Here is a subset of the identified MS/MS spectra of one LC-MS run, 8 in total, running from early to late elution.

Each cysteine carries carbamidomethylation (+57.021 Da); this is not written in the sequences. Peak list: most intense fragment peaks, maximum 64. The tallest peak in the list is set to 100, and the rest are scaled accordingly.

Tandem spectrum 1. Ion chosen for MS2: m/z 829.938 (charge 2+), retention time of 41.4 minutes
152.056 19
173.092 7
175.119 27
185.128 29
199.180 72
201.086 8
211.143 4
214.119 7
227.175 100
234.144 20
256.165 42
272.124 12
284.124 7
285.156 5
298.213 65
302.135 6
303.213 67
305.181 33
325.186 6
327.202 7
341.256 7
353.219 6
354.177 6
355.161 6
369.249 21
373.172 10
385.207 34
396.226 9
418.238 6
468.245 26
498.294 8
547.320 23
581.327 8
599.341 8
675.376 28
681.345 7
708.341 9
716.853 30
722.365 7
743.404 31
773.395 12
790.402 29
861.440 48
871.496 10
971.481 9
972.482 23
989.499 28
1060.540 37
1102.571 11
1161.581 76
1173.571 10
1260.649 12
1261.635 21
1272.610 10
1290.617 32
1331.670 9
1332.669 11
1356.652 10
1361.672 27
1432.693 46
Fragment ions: 234.144 = y2+; 305.181 = y3+; 547.320 = y5+; 675.376 = y6+; 790.402 = y7+; 861.440 = y8+; 989.499 = y9+; 1060.540 = y10+; 1161.581 = y11+; 1290.617 = y12+; 1361.672 = y13+; 1432.693 = y14+; 716.853 = y14++; 773.395 = y15++; 227.175 = b2+; 298.213 = b3+; 369.249 = b4+; 498.294 = b5+; 599.341 = b6+; 971.481 = y9-H2O+; 972.482 = y9-NH3+; 1272.610 = y12-H2O+; 708.341 = y14-NH3++; 581.327 = b6-H2O+; 199.180 = a2+; 341.256 = a4+; 173.092 = int. TA; 185.128 = int. LA; 201.086 = int. AE; 256.165 = int. LAA; 272.124 = int. AAE; 284.124 = int. AET-H2O; 302.135 = int. AET; 373.172 = int. AAET; 385.207 = int. LAAE
Possible peptides:
#1 ILAAETAQADQNKASK, probability 0.99
Elemental formula: C69H119N21O26
Share of listed intensity explained: 74%
Backbone bonds with an ion: 13 of 15
Observed mass: 1657.861 Da

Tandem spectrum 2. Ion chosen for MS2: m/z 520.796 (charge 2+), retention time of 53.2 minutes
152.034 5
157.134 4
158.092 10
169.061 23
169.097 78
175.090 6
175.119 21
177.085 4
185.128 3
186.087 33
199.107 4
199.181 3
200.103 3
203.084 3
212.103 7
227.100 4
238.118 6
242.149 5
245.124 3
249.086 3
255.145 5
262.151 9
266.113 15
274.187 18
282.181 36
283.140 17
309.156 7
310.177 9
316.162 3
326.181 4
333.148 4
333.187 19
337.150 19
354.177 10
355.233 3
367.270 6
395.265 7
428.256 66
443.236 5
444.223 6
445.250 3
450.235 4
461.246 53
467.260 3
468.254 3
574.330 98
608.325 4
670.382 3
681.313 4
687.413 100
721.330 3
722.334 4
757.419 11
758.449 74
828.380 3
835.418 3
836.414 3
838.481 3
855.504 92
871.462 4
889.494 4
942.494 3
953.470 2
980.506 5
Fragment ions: 175.119 = y1+; 262.151 = y2+; 333.187 = y3+; 461.246 = y4+; 574.330 = y5+; 687.413 = y6+; 758.449 = y7+; 855.504 = y8+; 428.256 = y8++; 186.087 = b2+; 283.140 = b3+; 354.177 = b4+; 467.260 = b5+; 245.124 = y2-NH3+; 316.162 = y3-NH3+; 443.236 = y4-H2O+; 444.223 = y4-NH3+; 670.382 = y6-NH3+; 838.481 = y8-NH3+; 169.061 = b2-NH3+; 266.113 = b3-NH3+; 337.150 = b4-NH3+; 450.235 = b5-NH3+; 158.092 = a2+; 255.145 = a3+; 326.181 = a4+; 157.134 = int. AL-CO; 169.097 = int. PA; 185.128 = int. AL; 200.103 = int. QA; 212.103 = int. NP; 242.149 = int. LQ; 282.181 = int. PAL; 355.233 = int. LLQ; 395.265 = int. PALL
Possible peptides:
#1 ANPALLQASR, probability 0.99
Elemental formula: C44H77N15O14
Share of listed intensity explained: 86%
Backbone bonds with an ion: 8 of 9
Observed mass: 1039.577 Da

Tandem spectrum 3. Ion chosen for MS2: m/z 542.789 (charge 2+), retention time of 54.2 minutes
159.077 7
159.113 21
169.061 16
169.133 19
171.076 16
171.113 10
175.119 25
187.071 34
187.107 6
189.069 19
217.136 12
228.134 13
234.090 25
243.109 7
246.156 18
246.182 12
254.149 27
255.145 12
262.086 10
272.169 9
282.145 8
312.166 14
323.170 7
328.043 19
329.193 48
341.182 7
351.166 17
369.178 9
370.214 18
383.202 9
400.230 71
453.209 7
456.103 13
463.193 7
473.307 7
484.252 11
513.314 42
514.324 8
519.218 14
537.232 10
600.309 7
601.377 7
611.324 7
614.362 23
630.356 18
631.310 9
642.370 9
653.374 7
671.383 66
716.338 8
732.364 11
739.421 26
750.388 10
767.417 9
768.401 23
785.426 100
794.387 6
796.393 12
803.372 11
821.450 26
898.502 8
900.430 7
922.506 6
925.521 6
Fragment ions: 175.119 = y1+; 272.169 = y2+; 329.193 = y3+; 400.230 = y4+; 513.314 = y5+; 614.362 = y6+; 671.383 = y7+; 785.426 = y8+; 898.502 = y9+; 187.071 = b2+; 255.145 = y2-NH3+; 312.166 = y3-NH3+; 383.202 = y4-NH3+; 653.374 = y7-H2O+; 767.417 = y8-H2O+; 768.401 = y8-NH3+; 169.061 = b2-H2O+; 282.145 = b3-H2O+; 453.209 = b5-H2O+; 159.077 = a2+; 171.113 = int. GI; 228.134 = int. IN
Possible peptides:
#1 EGINGTIAGPR, probability 0.99
Elemental formula: C45H77N15O16
Share of listed intensity explained: 52%
Backbone bonds with an ion: 9 of 10
Observed mass: 1083.563 Da
Looks chimeric with: SVPSMTPPDR/2 at m/z 543.77, with 187.107 = b2+; 484.252 = y4+; 716.338 = y6+; 803.372 = y7+; 900.430 = y8+

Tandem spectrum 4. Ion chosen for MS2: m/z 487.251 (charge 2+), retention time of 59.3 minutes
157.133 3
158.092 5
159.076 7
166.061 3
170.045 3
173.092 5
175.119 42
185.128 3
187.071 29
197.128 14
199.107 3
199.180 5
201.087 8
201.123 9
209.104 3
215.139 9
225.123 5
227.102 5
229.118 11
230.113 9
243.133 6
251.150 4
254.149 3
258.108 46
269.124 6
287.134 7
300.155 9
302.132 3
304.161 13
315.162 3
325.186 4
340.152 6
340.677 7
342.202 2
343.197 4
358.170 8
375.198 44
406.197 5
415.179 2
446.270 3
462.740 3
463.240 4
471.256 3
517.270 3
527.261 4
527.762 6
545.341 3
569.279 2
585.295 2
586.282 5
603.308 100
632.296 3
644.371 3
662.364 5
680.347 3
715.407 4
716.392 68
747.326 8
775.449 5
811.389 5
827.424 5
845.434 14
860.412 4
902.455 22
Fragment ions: 175.119 = y1+; 304.161 = y2+; 375.198 = y3+; 603.308 = y5+; 716.392 = y6+; 845.434 = y7+; 902.455 = y8+; 258.108 = b3+; 158.092 = y1-NH3+; 287.134 = y2-NH3+; 358.170 = y3-NH3+; 471.256 = y4-NH3+; 585.295 = y5-H2O+; 586.282 = y5-NH3+; 827.424 = y7-H2O+; 230.113 = a3+; 157.133 = int. LA-CO; 159.076 = int. GE-CO; 173.092 = int. AE-CO; 185.128 = int. LA; 187.071 = int. GE; 201.087 = int. AE; 201.123 = int. LD-CO; 215.139 = int. EL-CO; 225.123 = int. EL-H2O; 229.118 = int. LD; 243.133 = int. EL; 300.155 = int. GEL; 342.202 = int. LDL; 415.179 = int. GELD
Possible peptides:
#1 AGELDLAER, probability 0.99
Elemental formula: C40H68N12O16
Share of listed intensity explained: 77%
Backbone bonds with an ion: 7 of 8
Observed mass: 972.487 Da

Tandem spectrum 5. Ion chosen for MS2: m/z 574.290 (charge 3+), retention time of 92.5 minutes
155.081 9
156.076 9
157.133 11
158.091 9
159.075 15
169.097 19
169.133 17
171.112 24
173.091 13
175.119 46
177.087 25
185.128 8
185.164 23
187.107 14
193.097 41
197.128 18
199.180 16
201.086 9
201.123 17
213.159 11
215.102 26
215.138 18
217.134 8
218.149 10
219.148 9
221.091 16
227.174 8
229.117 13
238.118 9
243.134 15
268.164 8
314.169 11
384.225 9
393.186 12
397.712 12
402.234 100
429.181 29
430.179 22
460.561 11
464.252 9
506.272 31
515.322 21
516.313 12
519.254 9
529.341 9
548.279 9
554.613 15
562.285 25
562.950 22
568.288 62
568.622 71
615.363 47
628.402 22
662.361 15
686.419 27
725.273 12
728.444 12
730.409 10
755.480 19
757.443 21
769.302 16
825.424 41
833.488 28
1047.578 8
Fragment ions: 218.149 = y2+; 402.234 = y4+; 515.322 = y5+; 628.402 = y6+; 757.443 = y7+; 221.091 = b2+; 201.123 = y2-NH3+; 384.225 = y4-H2O+; 193.097 = a2+; 568.288 = precursor-H2O+++; 568.622 = precursor-NH3+++
Possible peptides:
#1 GYLEDGTEVEIIPSAK, probability 0.90
Elemental formula: C76H121N17O28
Share of listed intensity explained: 31%
Backbone bonds with an ion: 6 of 15
Observed mass: 1719.848 Da
Looks chimeric with: VDVFAVQGALK/2 at m/z 573.83, with 215.102 = b2+; 314.169 = b3+; 516.313 = y5+; 686.419 = y7+; 833.488 = y8+; 1047.578 = y10+

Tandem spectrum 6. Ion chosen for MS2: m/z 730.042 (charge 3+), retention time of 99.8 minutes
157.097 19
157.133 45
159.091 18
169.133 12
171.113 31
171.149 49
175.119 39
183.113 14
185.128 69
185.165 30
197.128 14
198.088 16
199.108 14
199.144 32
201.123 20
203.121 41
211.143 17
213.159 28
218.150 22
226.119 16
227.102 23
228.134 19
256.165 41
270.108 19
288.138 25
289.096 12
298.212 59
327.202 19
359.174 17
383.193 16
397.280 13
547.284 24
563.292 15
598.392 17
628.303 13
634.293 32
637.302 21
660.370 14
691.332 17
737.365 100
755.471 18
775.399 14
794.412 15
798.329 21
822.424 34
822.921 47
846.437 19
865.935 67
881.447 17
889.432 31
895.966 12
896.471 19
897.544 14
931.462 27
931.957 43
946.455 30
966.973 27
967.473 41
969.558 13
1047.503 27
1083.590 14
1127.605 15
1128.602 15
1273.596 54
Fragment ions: 175.119 = y1+; 547.284 = y9++; 737.365 = y13++; 822.424 = y15++; 865.935 = y16++; 931.462 = y17++; 966.973 = y18++; 157.097 = b2+; 256.165 = b3+; 327.202 = b4+; 822.921 = y15++ isotope; 931.957 = y17++ isotope; 967.473 = y18++ isotope
Possible peptides:
#1 GVVAMSGLPPADRVEVCFAGR, probability 0.90
Elemental formula: C94H154N28O28S2
Share of listed intensity explained: 31%
Backbone bonds with an ion: 8 of 20
Observed mass: 2187.104 Da

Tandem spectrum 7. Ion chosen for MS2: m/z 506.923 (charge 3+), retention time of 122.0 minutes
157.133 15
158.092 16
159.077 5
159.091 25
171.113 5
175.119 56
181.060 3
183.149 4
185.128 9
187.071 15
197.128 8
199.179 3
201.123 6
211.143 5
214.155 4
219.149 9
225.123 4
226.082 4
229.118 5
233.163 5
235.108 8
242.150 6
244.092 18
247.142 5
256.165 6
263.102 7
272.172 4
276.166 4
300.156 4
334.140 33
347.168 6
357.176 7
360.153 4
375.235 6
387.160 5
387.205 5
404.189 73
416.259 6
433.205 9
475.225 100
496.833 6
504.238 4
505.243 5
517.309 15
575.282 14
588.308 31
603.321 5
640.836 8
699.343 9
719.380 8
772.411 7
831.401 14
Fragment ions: 175.119 = y1+; 347.168 = y3+; 404.189 = y4+; 475.225 = y5+; 588.308 = y6+; 831.401 = y8+; 187.071 = b2+; 334.140 = b3+; 433.205 = b4+; 504.238 = b5+; 575.282 = b6+; 158.092 = y1-NH3+; 387.160 = y4-NH3+; 699.343 = y7-NH3+; 159.077 = a2+; 157.133 = int. AL-CO; 171.113 = int. VA; 185.128 = int. AL; 201.123 = int. LD-CO; 214.155 = int. QL-CO; 219.149 = int. FV-CO; 229.118 = int. LD; 235.108 = int. DF-CO; 242.150 = int. QL; 244.092 = int. DQ; 247.142 = int. FV; 256.165 = int. AAL; 263.102 = int. DF; 300.156 = int. ALD; 357.176 = int. LDQ
Possible peptides:
#1 ADFVAALDQLAGGDR, probability 0.99
Elemental formula: C65H103N19O23
Share of listed intensity explained: 78%
Backbone bonds with an ion: 11 of 14
Observed mass: 1517.747 Da

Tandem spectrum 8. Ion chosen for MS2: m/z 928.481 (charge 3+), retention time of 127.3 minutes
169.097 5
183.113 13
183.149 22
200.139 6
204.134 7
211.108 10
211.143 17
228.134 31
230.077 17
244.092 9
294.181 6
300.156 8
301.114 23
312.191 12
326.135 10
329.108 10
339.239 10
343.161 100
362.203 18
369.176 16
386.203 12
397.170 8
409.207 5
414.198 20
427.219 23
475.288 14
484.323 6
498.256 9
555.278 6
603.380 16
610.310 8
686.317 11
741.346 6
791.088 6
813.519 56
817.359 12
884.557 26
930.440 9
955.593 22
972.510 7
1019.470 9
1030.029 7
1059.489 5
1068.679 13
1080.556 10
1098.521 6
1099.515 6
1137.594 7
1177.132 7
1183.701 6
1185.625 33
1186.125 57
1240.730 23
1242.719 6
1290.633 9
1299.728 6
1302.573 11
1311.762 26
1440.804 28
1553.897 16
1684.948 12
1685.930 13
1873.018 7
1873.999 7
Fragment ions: 204.134 = y2+; 362.203 = y4+; 475.288 = y5+; 603.380 = y6+; 813.519 = y8+; 884.557 = y9+; 955.593 = y10+; 1068.679 = y11+; 1183.701 = y12+; 1240.730 = y13+; 1311.762 = y14+; 1440.804 = y15+; 1553.897 = y16+; 972.510 = y20++; 1030.029 = y21++; 1080.556 = y22++; 1185.625 = y24++; 228.134 = b2+; 343.161 = b3+; 414.198 = b4+; 1099.515 = b11+; 211.108 = b2-NH3+; 326.135 = b3-NH3+; 397.170 = b4-NH3+; 200.139 = a2+; 386.203 = a4+; 169.097 = int. AP; 183.149 = int. PL-CO; 211.143 = int. PL; 230.077 = int. ND; 244.092 = int. DAG; 294.181 = int. PLT-H2O; 300.156 = int. DLA; 301.114 = int. NDA; 312.191 = int. PLT; 339.239 = int. PIK; 427.219 = int. PLTD; 498.256 = int. PLTDA; 555.278 = int. PLTDAG; 1186.125 = y24++ isotope
Possible peptides:
#1 LNDAPLTDAGMMIEAGDLAAPIKLSAGK, probability 0.99
Elemental formula: C120H203N31O40S2
Share of listed intensity explained: 79%
Backbone bonds with an ion: 20 of 27
Observed mass: 2782.421 Da

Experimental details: The study covers Alteromonas macleodii and Ruegeria pomeroyi DSS-3. Sample details: strain: DSS-3; material: cells; medium: acetate. Enzymatic digestion was performed using trypsin. Analysis was carried out on Orbitrap Fusion.